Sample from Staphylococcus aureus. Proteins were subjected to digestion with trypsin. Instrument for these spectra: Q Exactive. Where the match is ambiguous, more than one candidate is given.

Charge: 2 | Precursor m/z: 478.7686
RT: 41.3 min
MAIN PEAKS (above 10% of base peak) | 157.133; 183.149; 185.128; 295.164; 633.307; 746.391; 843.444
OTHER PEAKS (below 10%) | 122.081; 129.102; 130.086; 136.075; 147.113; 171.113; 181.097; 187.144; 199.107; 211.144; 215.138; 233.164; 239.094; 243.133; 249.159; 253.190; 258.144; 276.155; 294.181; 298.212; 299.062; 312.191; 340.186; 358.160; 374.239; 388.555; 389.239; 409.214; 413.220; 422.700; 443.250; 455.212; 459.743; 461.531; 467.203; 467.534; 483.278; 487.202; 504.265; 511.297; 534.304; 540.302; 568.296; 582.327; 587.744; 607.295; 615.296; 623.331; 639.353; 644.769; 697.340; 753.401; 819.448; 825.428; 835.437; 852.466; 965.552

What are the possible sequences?
#1 LPIEDLEK | firm, 99%

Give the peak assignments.
y(1)-18 129.102
y(1)-17 130.086
y(1) 147.113
a(2) 183.149
b(2) 211.144
internal IE-28 215.138
internal IE 243.133
y(2)-18 258.144
y(2) 276.155
internal PIE 340.186
internal IED 358.160
y(3) 389.239
y(7)-18(2+) 413.220
internal PIED 455.212
internal EDLE 487.202
y(4) 504.265
a(5) 540.302
b(5) 568.296
y(5)-18 615.296
y(5) 633.307
internal PIEDLE 697.340
y(6) 746.391
y(7)-18 825.428
y(7) 843.444